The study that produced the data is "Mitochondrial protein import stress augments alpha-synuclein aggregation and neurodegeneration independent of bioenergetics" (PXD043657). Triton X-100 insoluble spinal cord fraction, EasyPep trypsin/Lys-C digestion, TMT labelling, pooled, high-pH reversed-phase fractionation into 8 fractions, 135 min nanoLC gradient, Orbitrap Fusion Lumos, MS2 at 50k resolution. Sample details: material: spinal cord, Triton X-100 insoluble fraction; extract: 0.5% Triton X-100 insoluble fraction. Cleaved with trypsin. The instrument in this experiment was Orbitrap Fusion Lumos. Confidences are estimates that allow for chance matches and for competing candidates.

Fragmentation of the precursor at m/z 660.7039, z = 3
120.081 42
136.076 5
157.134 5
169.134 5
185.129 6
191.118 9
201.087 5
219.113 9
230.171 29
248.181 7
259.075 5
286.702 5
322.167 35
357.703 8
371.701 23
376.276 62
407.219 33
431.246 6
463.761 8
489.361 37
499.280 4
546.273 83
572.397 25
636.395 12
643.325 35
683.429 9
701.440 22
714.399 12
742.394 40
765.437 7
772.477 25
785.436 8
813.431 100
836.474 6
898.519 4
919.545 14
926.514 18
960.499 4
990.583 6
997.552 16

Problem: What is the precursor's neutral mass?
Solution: Evaluating 3 × (m/z − 1.00728) gives 1979.090 Da.

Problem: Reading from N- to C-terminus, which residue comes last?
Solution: Lysine, i.e. K.

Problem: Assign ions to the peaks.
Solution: 120.081 (F immonium); 157.134 (int AL-CO); 185.129 (int AL); 191.118 (int AF-CO); 201.087 (int AE); 219.113 (int AF); 230.171 (tag ion); 376.276 (y1); 431.246 (b2); 489.361 (y2); 546.273 (b3); 572.397 (y3-CH4SO); 636.395 (y3); 643.325 (b4); 701.440 (y4-CH4SO); 714.399 (a5); 742.394 (b5); 765.437 (y4); 772.477 (y5-CH4SO); 785.436 (a6); 813.431 (b6); 836.474 (y5); 898.519 (a7); 919.545 (y6-CH4SO); 926.514 (b7); 990.583 (y7-CH4SO); 997.552 (b8)

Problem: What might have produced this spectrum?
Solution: (tmt)-SNDPVALAFAEM(ox)LK(tmt)
Estimated probability: 99%

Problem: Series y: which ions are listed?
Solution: y1, y2, y3, y4 and y5.